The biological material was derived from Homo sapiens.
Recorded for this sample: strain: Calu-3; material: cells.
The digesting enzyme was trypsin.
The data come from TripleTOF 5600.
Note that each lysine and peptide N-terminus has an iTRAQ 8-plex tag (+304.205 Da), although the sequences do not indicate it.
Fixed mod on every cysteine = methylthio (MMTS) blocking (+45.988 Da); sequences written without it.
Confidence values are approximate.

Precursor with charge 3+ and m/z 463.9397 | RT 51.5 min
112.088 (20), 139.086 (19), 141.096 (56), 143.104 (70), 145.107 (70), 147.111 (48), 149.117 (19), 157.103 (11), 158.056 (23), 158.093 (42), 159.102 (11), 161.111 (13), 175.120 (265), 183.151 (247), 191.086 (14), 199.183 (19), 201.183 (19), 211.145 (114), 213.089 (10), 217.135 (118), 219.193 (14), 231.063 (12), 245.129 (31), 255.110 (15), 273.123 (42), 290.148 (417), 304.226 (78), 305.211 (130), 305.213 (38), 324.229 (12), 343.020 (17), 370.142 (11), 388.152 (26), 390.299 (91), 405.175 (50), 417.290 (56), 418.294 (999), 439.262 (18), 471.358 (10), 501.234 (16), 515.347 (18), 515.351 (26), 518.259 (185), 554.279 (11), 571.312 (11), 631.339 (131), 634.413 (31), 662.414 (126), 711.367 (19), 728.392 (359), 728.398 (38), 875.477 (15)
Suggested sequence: LPFPIIDDR, probability 0.99
Mods: only the fixed ones
Matched intensity: 81%
Backbone bonds with an ion: 8 of 8
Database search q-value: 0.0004
From protein: Peroxiredoxin-6 (PRDX6, P30041)
Residues: 98-106
Species: Homo sapiens
Precursor neutral mass: 1388.797 Da
Marked peaks:
- b1, 418.294
- y2, 290.148
- y6, 728.392
- y1, 175.120
- internal PI-CO, 183.151
- y4, 518.259
- y5, 631.339
- b3, 662.414
- internal PF-CO, 217.135
- internal PI, 211.145
- a1, 390.299
- y3, 405.175
- y2-NH3, 273.123
- y1-NH3, 158.093
- tag ion, 305.213
- a3, 634.413
- internal PF, 245.129
- b2, 515.351
- y3-NH3, 388.152
- R-NH3 immonium, 112.088
- y6-NH3, 711.367
- y4-NH3, 501.234
- y7, 875.477
- internal PII, 324.229
- internal DD, 231.063